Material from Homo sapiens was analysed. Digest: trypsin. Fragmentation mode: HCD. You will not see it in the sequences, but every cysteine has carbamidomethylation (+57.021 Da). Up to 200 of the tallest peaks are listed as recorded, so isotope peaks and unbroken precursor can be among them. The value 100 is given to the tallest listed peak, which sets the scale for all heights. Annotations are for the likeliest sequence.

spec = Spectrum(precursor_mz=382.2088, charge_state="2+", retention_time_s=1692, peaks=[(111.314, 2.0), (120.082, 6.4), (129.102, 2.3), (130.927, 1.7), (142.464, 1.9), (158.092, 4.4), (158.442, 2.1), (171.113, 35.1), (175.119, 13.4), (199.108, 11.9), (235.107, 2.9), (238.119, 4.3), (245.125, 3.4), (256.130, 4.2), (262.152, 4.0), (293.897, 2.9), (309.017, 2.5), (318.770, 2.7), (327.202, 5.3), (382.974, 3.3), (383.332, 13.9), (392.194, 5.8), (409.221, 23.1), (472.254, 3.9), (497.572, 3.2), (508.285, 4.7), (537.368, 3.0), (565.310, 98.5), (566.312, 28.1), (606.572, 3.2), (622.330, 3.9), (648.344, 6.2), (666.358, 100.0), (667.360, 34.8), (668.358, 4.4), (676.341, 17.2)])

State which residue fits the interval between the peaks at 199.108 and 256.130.
They sit 57.022 apart, and that matches glycine (G) (residue mass 57.021).

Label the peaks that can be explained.
175.119 y1, 262.152 y2, 409.221 y3, 508.285 y4, 565.310 y5, 666.358 y6, 199.108 b2, 256.130 b3, 158.092 y1-NH3, 245.125 y2-NH3, 392.194 y3-NH3, 648.344 y6-H2O, 238.119 b3-H2O, 171.113 a2, 235.107 internal-FS, 120.082 F immonium, 566.312 y5 isotope, 667.360 y6 isotope, 668.358 y6 2nd isotope

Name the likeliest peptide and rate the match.
PTGVFSR [0.99]